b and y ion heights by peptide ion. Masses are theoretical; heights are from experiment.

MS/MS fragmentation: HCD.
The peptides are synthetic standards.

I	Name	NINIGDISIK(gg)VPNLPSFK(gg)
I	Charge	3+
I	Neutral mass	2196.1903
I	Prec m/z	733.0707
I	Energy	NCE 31
# m/z,relative abundance,ion
228.134,0.690,b2
261.156,0.310,y1
342.177,0.340,b3
408.224,0.190,y2
458.748,0.070,y7²⁺
495.256,0.080,y3
508.282,0.020,y8²⁺
591.828,0.010,b10²⁺
592.309,1.000,y4
627.310,0.040,b6
629.351,0.030,y9²⁺
685.893,0.020,y10²⁺
705.393,0.150,y5
729.409,0.050,y11²⁺
740.394,0.050,b7
785.951,0.020,y12²⁺
803.452,0.020,b14²⁺
819.436,0.040,y6
843.465,0.010,y13²⁺
871.975,0.050,y14²⁺
916.489,0.980,y7
928.517,0.050,y15²⁺
985.539,0.060,y16²⁺
1015.557,0.190,y8
1182.648,0.010,b10
1257.695,0.120,y9
1281.716,0.020,b11
1370.779,0.030,y10
1378.769,0.040,b12
1457.811,0.060,y11
1570.895,0.010,y12

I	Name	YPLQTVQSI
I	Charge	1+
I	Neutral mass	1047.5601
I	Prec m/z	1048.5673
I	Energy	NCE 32
# m/z,relative abundance,ion
132.102,0.060,y1
219.134,0.020,y2
261.123,0.520,b2
347.193,0.190,y3
374.207,0.410,b3
446.261,0.040,y4
502.266,1.000,b4
547.309,0.030,y5
603.314,0.630,b5
675.367,0.100,y6
702.382,0.590,b6
830.441,0.370,b7
885.504,0.120,y8
917.473,0.120,b8

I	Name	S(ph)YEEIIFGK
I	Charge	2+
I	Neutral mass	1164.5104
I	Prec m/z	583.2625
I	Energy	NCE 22
# m/z,relative abundance,ion
147.113,0.110,y1
204.134,0.430,y2
331.069,0.190,b2
351.203,0.740,y3
418.232,0.080,y7²⁺
460.112,0.170,b3
464.287,0.580,y4
577.371,0.370,y5
589.154,0.110,b4
702.238,0.120,b5
706.413,0.970,y6
835.456,1.000,y7
998.519,0.170,y8

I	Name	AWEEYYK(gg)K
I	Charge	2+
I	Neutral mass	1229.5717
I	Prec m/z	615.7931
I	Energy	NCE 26
# m/z,relative abundance,ion
147.113,0.070,y1
258.124,0.620,b2
389.251,0.140,y2
552.314,0.170,y3
580.275,0.140,y7²⁺
715.377,0.310,y4
844.420,0.370,y5
973.463,1.000,y6